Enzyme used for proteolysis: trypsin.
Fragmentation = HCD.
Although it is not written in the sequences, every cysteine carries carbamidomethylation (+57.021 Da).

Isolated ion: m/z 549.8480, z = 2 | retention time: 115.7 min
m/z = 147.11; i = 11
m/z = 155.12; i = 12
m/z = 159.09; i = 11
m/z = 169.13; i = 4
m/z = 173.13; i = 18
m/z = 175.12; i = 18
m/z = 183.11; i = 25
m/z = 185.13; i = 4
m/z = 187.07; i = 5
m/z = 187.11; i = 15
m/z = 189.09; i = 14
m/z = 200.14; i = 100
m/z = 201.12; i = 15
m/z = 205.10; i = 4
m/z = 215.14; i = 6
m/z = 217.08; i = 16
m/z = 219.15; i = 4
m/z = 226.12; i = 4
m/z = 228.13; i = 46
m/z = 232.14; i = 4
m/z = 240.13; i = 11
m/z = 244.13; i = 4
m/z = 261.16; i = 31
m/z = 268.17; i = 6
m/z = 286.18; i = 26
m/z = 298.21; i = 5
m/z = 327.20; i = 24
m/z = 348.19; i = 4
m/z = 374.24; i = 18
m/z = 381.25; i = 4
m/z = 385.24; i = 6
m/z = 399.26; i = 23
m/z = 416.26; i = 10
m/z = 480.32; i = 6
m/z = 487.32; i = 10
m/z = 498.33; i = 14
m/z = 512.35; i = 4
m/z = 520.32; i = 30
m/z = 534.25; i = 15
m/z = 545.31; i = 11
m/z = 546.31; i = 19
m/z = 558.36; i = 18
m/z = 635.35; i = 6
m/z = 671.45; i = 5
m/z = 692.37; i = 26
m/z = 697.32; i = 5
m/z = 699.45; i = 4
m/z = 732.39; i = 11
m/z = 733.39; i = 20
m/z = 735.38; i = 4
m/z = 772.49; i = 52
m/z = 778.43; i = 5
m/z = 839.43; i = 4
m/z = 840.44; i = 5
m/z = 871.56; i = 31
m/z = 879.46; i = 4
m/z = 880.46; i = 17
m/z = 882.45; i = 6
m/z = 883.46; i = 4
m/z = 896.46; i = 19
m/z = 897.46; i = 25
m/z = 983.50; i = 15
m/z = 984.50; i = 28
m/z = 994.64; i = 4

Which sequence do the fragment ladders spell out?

Neutral precursor mass: 1097.681 Da, from m/z 549.8480 at charge 2+.

From the C-terminus, the y series, with water plus one proton (19.018) as its origin:
y1 147.11: +128.09 = K
y2 261.16: +114.05 = N
y3 374.24: +113.08 = L/I
y4 487.32: +113.08 = L/I
y5 558.36: +71.04 = A
y6 671.45: +113.09 = L/I
y7 772.49: +101.04 = T
y8 871.56: +99.07 = V
From the end of the y ladder to the whole peptide (MH+): 227.13 = a gap, perhaps A + R, or L/I + N, or Q + V

b series, reading in from the N-terminus, initial value a proton (1.007):
b2 228.13: +227.12 = a gap, perhaps A + R, or L/I + N, or Q + V
b3 327.20: +99.07 = V

These steps get as far as [227.12]VTLALLNK, leaving the gaps open. Read L as L or I.

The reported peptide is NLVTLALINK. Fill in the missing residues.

Gap 227.12 -> NL (227.127)
Peptide mass: 1097.681 Da (calculated).

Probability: 99%
Peak identities: a2 = 200.14, y7 = 772.49, b2 = 228.13, y2 = 261.16, y8 = 871.56, int. TLA = 286.18, b3 = 327.20, int. TLAL = 399.26, y5 = 558.36, y3 = 374.24, y1 = 147.11, y4 = 487.32, int. VTLA = 385.24, int. TLA-H2O = 268.17, int. LAL = 298.21, y6 = 671.45, y2-NH3 = 244.13